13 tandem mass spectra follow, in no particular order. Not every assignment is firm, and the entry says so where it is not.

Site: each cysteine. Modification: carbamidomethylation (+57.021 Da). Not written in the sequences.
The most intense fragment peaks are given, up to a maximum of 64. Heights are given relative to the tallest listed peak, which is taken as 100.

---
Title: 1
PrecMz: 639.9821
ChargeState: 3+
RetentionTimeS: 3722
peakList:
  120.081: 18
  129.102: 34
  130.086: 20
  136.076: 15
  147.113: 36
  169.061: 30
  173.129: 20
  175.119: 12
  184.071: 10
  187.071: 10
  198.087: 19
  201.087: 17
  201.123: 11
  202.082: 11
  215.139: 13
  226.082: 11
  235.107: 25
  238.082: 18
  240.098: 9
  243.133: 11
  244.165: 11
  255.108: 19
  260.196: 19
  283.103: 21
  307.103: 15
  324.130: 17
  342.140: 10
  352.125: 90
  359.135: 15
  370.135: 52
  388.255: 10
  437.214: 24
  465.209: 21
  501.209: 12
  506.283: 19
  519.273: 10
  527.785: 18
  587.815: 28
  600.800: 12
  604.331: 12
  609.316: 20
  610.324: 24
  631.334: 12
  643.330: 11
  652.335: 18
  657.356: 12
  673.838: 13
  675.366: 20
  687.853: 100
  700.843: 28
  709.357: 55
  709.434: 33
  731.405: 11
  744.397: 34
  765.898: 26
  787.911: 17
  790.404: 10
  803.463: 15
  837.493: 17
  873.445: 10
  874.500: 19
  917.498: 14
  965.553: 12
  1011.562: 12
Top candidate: no confident match
Precursor neutral mass: 1916.924 Da

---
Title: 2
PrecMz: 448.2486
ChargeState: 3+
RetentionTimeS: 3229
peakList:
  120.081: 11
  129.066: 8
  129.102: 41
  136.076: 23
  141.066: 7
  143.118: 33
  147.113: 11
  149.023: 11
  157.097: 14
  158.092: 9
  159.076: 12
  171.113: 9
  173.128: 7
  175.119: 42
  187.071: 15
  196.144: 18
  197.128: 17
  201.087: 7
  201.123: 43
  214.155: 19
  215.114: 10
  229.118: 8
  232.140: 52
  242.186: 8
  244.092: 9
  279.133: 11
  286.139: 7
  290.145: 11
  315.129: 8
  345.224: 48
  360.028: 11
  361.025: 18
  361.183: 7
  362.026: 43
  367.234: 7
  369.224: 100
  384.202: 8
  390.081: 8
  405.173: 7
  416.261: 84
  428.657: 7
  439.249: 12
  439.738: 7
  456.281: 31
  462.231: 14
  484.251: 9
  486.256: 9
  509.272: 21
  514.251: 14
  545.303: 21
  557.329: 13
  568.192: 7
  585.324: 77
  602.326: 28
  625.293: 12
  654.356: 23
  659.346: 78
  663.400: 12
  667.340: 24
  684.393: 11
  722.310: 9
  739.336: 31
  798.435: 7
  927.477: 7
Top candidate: VK(me)VDEVGGEALGR [85%]; alternatively something unlisted [15%]
Mods: methylation on K2 | Error: -0.9 ppm | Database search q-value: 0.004 | Precursor neutral mass: 1341.724 Da
Matched peaks: 175.119 -> y1, 232.140 -> y2, 345.224 -> y3, 416.261 -> y4, 545.303 -> y5, 602.326 -> y6, 659.346 -> y7, 242.186 -> b2, 456.281 -> b4, 585.324 -> b5, 684.393 -> b6, 798.435 -> b8, 927.477 -> b9, 158.092 -> y1-NH3, 215.114 -> y2-NH3, 557.329 -> a5, 129.102 -> internal-VG-CO, 143.118 -> internal-LG-CO, 157.097 -> internal-VG, 159.076 -> internal-GE-CO, 171.113 -> internal-LG, 187.071 -> internal-GE, 201.087 -> internal-EA, 201.123 -> internal-EV-CO, 229.118 -> internal-EV, 244.092 -> internal-GGE, 286.139 -> internal-EVG, 315.129 -> internal-GGEA, 486.256 -> internal-K(me)VDE

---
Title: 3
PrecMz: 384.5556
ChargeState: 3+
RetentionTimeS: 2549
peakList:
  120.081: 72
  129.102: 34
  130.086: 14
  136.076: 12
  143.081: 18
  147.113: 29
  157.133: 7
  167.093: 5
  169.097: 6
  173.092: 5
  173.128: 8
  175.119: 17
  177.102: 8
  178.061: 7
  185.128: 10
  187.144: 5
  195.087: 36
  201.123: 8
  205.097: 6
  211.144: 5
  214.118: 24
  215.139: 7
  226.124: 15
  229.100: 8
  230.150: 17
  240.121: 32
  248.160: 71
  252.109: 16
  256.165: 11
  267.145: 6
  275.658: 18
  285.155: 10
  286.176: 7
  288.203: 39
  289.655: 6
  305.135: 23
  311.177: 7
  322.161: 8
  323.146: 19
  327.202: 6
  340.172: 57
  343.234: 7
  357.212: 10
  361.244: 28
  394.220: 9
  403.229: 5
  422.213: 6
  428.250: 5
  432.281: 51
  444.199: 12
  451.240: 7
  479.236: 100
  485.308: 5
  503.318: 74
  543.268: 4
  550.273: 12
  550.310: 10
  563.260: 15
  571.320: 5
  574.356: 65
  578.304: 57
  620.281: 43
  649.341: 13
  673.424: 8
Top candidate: GHGAK(fo)VAAALTK [90%]
Mods: formylation on K5 | Error: -0.8 ppm | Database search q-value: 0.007 | Source protein: Hemoglobin subunit alpha (HBA, P01966) | Precursor neutral mass: 1150.645 Da
Matched peaks: 147.113 -> y1, 248.160 -> y2, 361.244 -> y3, 432.281 -> y4, 503.318 -> y5, 574.356 -> y6, 673.424 -> y7, 195.087 -> b2, 252.109 -> b3, 323.146 -> b4, 479.236 -> b5, 240.121 -> b5 2+, 578.304 -> b6, 289.655 -> b6 2+, 649.341 -> b7, 129.102 -> y1-H2O, 130.086 -> y1-NH3, 230.150 -> y2-H2O, 343.234 -> y3-H2O, 485.308 -> y5-H2O, 305.135 -> b4-H2O, 167.093 -> a2, 451.240 -> a5, 550.310 -> a6, 143.081 -> internal-AA, 157.133 -> internal-AL-CO, 185.128 -> internal-AL, 187.144 -> internal-LT-CO, 214.118 -> internal-AAA, 215.139 -> internal-LT, 256.165 -> internal-K(fo)V, 285.155 -> internal-GAK(fo), 286.176 -> internal-ALT, 327.202 -> internal-AK(fo)V, 357.212 -> internal-AALT, 422.213 -> internal-HGAK(fo)

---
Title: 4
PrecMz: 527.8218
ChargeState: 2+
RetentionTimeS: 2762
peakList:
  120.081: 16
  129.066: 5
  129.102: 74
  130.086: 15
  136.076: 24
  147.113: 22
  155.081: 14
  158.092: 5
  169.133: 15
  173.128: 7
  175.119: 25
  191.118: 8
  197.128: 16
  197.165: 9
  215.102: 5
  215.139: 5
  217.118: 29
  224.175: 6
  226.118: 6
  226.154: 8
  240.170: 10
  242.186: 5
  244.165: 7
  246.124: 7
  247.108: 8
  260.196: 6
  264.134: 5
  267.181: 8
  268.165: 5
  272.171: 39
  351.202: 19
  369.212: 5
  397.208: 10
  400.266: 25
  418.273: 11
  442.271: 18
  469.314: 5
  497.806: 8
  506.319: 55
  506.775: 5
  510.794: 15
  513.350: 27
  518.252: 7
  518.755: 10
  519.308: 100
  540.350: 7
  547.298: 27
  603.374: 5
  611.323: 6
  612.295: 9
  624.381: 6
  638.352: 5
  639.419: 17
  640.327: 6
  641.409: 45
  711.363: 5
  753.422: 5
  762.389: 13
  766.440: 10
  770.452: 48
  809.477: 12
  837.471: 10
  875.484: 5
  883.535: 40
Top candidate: (carb)-KLEQLKPR [90%]
Mods: carbamylation on the N-terminus | Error: -0.4 ppm | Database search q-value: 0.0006 | Precursor neutral mass: 1053.629 Da
Matched peaks: 175.119 -> y1, 272.171 -> y2, 400.266 -> y3, 513.350 -> y4, 641.409 -> y5, 770.452 -> y6, 883.535 -> y7, 442.271 -> y7 2+, 158.092 -> y1-NH3, 624.381 -> y5-NH3, 753.422 -> y6-NH3, 267.181 -> b2-H2O, 268.165 -> b2-NH3, 397.208 -> b3-NH3, 638.352 -> b5-NH3, 766.440 -> b6-NH3, 519.308 -> precursor-NH3 2+, 226.154 -> internal-KP, 242.186 -> internal-LK

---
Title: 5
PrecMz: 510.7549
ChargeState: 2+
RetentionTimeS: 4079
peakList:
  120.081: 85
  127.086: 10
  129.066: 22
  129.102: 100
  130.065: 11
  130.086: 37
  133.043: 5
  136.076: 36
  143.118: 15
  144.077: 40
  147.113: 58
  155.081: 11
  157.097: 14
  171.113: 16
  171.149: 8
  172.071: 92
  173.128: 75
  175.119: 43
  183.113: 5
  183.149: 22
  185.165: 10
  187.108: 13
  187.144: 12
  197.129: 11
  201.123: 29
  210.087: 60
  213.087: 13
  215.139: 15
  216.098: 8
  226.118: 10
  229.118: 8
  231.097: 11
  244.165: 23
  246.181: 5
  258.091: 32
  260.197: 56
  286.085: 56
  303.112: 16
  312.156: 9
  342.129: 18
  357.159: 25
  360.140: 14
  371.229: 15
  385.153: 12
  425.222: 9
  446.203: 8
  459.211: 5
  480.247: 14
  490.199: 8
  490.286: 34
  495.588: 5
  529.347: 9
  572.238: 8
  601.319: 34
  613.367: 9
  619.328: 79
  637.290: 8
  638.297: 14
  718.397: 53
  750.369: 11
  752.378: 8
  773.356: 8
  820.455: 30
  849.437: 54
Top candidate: (carb)-QMVETELK [90%]
Mods: carbamylation on the N-terminus | Error: -0.5 ppm | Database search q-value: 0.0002 | Source protein: 14-3-3 protein epsilon (YWHAE, P62258) | Precursor neutral mass: 1019.495 Da
Matched peaks: 147.113 -> y1, 260.197 -> y2, 490.286 -> y4, 619.328 -> y5, 718.397 -> y6, 849.437 -> y7, 425.222 -> y7 2+, 172.071 -> b1, 303.112 -> b2, 129.102 -> y1-H2O, 130.086 -> y1-NH3, 371.229 -> y3-H2O, 601.319 -> y5-H2O, 286.085 -> b2-NH3, 385.153 -> b3-NH3, 144.077 -> a1, 201.123 -> internal-VE-CO, 213.087 -> internal-ET-H2O, 229.118 -> internal-VE, 231.097 -> internal-ET, 342.129 -> internal-ETE-H2O, 360.140 -> internal-ETE, 459.211 -> internal-VETE

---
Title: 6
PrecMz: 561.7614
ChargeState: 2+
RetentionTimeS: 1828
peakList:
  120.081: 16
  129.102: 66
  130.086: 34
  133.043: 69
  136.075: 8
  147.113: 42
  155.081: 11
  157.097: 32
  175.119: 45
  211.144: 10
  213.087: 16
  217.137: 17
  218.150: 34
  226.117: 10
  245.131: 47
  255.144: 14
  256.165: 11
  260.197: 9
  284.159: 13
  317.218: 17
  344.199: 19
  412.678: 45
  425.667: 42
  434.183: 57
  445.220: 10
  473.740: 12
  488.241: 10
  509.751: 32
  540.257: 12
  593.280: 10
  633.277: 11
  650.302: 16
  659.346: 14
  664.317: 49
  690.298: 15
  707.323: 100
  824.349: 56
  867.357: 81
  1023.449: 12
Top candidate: VGVCGGSCK(carb)R [85%]; alternatively something unlisted [15%]
Mods: carbamylation on K9 | Error: +1.1 ppm | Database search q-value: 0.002 | Source protein: Keratin, type II cuticular Hb6 (KRT86, O43790) | Precursor neutral mass: 1121.508 Da
Matched peaks: 175.119 -> y1, 593.280 -> y4, 650.302 -> y5, 707.323 -> y6, 867.357 -> y7, 434.183 -> y7 2+, 1023.449 -> y9, 157.097 -> b2, 256.165 -> b3, 488.241 -> y3-H2O, 633.277 -> y5-NH3, 690.298 -> y6-NH3, 425.667 -> y7-NH3 2+, 129.102 -> a2, 133.043 -> C(cam) immonium

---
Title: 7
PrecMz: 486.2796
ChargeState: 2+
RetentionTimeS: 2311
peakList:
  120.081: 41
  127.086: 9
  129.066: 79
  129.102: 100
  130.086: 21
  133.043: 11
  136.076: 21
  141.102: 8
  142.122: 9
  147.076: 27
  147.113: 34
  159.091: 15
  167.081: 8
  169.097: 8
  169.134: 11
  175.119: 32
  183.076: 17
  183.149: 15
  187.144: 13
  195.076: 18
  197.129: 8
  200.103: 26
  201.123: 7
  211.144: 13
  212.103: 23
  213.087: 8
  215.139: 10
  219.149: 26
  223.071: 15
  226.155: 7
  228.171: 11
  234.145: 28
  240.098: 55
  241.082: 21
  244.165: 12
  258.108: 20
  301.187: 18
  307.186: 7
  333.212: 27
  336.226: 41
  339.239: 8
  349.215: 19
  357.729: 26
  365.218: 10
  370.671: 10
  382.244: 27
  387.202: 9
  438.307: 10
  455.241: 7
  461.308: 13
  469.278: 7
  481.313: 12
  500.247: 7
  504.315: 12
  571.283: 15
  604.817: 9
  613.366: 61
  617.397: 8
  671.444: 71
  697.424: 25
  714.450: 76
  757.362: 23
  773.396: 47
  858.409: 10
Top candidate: EQPLK(carb)VSK [90%]
Mods: carbamylation on K5 | Error: -0.1 ppm | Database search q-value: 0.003 | Source protein: Alpha-1-antiproteinase (SERPINA1, P34955) | Precursor neutral mass: 970.545 Da
Matched peaks: 147.113 -> y1, 234.145 -> y2, 333.212 -> y3, 504.315 -> y4, 617.397 -> y5, 714.450 -> y6, 357.729 -> y6 2+, 258.108 -> b2, 129.102 -> y1-H2O, 130.086 -> y1-NH3, 697.424 -> y6-NH3, 349.215 -> y6-NH3 2+, 240.098 -> b2-H2O, 241.082 -> b2-NH3, 382.244 -> internal-PLK(carb), 481.313 -> internal-PLK(carb)V

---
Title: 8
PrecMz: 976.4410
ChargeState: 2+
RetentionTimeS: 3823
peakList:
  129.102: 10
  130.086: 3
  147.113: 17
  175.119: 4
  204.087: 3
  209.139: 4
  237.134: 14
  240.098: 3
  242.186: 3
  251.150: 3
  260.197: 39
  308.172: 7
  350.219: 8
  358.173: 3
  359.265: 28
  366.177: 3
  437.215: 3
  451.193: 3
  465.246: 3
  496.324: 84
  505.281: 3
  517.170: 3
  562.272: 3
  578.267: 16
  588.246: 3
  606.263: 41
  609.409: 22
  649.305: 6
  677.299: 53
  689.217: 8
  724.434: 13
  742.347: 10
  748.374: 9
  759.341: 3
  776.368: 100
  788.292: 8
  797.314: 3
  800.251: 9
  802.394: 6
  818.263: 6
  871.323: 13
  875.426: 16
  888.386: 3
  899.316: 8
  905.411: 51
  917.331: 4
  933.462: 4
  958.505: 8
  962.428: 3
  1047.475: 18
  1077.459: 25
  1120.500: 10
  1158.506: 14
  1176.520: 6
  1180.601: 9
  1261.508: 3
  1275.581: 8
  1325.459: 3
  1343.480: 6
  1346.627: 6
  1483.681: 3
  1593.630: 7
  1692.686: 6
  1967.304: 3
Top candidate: no confident match
Precursor neutral mass: 1950.867 Da

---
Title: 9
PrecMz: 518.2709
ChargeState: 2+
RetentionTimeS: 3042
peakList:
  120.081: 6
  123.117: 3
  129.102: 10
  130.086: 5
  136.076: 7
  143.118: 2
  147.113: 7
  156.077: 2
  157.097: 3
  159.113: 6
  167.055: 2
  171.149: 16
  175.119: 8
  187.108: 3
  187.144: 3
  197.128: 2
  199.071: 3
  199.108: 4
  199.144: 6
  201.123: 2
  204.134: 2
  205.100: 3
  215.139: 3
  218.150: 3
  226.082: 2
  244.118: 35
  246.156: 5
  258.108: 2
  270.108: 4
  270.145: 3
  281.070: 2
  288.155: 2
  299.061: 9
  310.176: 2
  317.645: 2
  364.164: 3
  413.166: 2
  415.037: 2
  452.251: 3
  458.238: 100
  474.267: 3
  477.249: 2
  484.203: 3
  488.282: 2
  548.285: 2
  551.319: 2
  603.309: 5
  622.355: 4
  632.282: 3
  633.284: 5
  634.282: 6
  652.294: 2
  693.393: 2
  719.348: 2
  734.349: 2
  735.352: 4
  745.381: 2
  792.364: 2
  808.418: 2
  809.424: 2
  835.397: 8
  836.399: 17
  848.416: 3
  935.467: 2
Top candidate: VSINEKCGK as its M+1 isotope [85%]; alternatively something unlisted [15%]
Mods: only the fixed ones | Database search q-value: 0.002 | Source protein: cAMP-dependent protein kinase catalytic subunit alpha (PRKACA, P17612) | Precursor neutral mass: 1034.527 Da (M+1 peak)
Matched peaks: 147.113 -> y1, 204.134 -> y2, 364.164 -> y3, 735.352 -> y6, 935.467 -> y8, 187.108 -> b2, 129.102 -> y1-H2O, 130.086 -> y1-NH3, 159.113 -> a2

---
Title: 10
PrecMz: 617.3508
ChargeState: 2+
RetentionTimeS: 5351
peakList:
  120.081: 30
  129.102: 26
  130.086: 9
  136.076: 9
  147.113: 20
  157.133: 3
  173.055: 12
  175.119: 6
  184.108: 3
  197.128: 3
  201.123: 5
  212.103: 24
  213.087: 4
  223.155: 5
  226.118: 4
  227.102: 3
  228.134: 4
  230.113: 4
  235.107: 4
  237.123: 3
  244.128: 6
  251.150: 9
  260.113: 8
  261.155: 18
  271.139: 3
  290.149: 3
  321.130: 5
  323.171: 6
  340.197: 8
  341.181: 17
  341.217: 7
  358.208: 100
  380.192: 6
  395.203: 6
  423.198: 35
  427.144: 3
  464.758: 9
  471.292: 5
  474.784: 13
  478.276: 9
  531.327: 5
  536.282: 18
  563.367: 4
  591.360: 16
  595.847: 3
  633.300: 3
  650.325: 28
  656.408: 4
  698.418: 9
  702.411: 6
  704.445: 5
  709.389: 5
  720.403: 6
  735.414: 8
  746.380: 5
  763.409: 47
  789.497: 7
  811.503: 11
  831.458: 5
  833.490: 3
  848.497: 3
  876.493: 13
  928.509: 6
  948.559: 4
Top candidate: (carb)-ELHINLIPNK [90%]
Mods: carbamylation on the N-terminus | Error: -0.5 ppm | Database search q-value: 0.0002 | Precursor neutral mass: 1232.687 Da
Matched peaks: 147.113 -> y1, 261.155 -> y2, 358.208 -> y3, 471.292 -> y4, 698.418 -> y6, 811.503 -> y7, 948.559 -> y8, 474.784 -> y8 2+, 531.327 -> y9 2+, 173.055 -> b1, 423.198 -> b3, 536.282 -> b4, 650.325 -> b5, 763.409 -> b6, 876.493 -> b7, 129.102 -> y1-H2O, 130.086 -> y1-NH3, 244.128 -> y2-NH3, 340.197 -> y3-H2O, 341.181 -> y3-NH3, 633.300 -> b5-NH3, 746.380 -> b6-NH3, 395.203 -> a3, 735.414 -> a6, 848.497 -> a7, 184.108 -> internal-PN-CO, 212.103 -> internal-PN, 223.155 -> internal-LH-CO, 228.134 -> internal-IN, 251.150 -> internal-LH, 341.217 -> internal-INL, 478.276 -> internal-LHIN

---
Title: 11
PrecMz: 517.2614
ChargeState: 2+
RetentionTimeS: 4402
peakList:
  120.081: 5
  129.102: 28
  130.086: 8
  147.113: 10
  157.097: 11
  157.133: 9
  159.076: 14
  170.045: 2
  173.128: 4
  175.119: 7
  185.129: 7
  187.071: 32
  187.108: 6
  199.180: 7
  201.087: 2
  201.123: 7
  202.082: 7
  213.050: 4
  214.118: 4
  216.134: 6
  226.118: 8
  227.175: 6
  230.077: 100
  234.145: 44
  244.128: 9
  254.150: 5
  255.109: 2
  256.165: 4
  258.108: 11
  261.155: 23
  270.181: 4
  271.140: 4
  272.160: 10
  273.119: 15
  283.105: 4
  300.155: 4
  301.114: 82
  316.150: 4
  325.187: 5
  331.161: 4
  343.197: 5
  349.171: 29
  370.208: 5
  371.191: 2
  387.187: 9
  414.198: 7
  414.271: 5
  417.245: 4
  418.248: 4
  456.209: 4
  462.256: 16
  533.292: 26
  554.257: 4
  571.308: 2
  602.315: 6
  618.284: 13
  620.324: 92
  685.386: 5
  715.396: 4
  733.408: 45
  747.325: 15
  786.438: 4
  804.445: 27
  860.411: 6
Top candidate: (carb)-GEALSALDSK [85%]; alternatively something unlisted [15%]
Mods: carbamylation on the N-terminus | Error: -0.5 ppm | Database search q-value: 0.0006 | Source protein: Vesicle-trafficking protein SEC22b (SEC22B, O75396) | Precursor neutral mass: 1032.508 Da
Matched peaks: 147.113 -> y1, 234.145 -> y2, 349.171 -> y3, 462.256 -> y4, 533.292 -> y5, 620.324 -> y6, 733.408 -> y7, 804.445 -> y8, 230.077 -> b2, 301.114 -> b3, 414.198 -> b4, 129.102 -> y1-H2O, 130.086 -> y1-NH3, 216.134 -> y2-H2O, 331.161 -> y3-H2O, 602.315 -> y6-H2O, 715.396 -> y7-H2O, 786.438 -> y8-H2O, 283.105 -> b3-H2O, 554.257 -> b6-H2O, 202.082 -> a2, 273.119 -> a3, 157.133 -> internal-AL-CO, 159.076 -> internal-SA, 173.128 -> internal-LS-CO, 185.129 -> internal-AL, 201.087 -> internal-EA, 201.123 -> internal-LS, 254.150 -> internal-ALS-H2O, 272.160 -> internal-ALS, 300.155 -> internal-ALD, 316.150 -> internal-LDS, 343.197 -> internal-ALSA, 387.187 -> internal-SALD

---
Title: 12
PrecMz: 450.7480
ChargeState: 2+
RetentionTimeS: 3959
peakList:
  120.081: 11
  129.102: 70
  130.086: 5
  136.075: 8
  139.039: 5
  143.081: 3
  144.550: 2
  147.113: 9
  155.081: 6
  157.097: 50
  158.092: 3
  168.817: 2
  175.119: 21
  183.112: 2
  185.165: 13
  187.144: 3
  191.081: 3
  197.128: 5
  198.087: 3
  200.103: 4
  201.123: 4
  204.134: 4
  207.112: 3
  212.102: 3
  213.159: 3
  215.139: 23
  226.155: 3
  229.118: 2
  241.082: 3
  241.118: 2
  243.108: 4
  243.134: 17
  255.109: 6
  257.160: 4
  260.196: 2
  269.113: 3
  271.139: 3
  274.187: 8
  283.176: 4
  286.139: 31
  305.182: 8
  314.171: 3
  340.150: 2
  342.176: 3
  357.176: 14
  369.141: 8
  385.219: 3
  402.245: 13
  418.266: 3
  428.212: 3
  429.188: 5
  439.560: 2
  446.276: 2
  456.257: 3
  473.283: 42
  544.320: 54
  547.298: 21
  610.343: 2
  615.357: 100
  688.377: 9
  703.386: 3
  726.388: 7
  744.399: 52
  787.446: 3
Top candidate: (carb)-LEAAAQVR [90%]
Mods: carbamylation on the N-terminus | Error: -1.1 ppm | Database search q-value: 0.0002 | Precursor neutral mass: 899.481 Da
Matched peaks: 175.119 -> y1, 274.187 -> y2, 402.245 -> y3, 473.283 -> y4, 544.320 -> y5, 615.357 -> y6, 744.399 -> y7, 157.097 -> b1, 286.139 -> b2, 357.176 -> b3, 428.212 -> b4, 158.092 -> y1-NH3, 257.160 -> y2-NH3, 385.219 -> y3-NH3, 456.257 -> y4-NH3, 129.102 -> a1, 143.081 -> internal-AA, 200.103 -> internal-AQ, 271.139 -> internal-AAQ, 342.176 -> internal-AAAQ

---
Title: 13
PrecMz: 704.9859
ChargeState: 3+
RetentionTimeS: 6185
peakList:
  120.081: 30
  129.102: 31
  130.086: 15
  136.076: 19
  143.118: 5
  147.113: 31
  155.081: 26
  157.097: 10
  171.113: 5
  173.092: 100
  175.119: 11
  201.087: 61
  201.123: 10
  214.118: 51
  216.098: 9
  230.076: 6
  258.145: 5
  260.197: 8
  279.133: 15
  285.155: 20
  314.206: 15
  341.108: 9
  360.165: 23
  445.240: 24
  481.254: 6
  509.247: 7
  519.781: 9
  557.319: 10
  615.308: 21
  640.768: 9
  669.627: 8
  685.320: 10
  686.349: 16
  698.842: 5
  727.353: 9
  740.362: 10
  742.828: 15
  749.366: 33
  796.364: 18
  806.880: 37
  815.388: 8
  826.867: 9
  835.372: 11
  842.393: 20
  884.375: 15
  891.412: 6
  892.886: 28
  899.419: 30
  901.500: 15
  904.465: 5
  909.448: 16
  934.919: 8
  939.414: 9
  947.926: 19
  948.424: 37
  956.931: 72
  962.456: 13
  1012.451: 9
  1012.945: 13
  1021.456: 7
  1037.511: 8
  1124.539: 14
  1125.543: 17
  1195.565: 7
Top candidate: unidentified
Precursor neutral mass: 2111.936 Da

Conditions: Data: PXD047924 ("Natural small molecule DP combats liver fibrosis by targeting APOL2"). The sample derives from Homo sapiens. Experimental condition: strain: LX-2; material: hepatic stellate cells (live-cell labeling); comparison: 20 µM DP-PT probe versus 20 µM DP-PT probe plus 100 µM DP. Cleavage enzyme: trypsin. Instrument used: Q Exactive. Fragmentation used: HCD.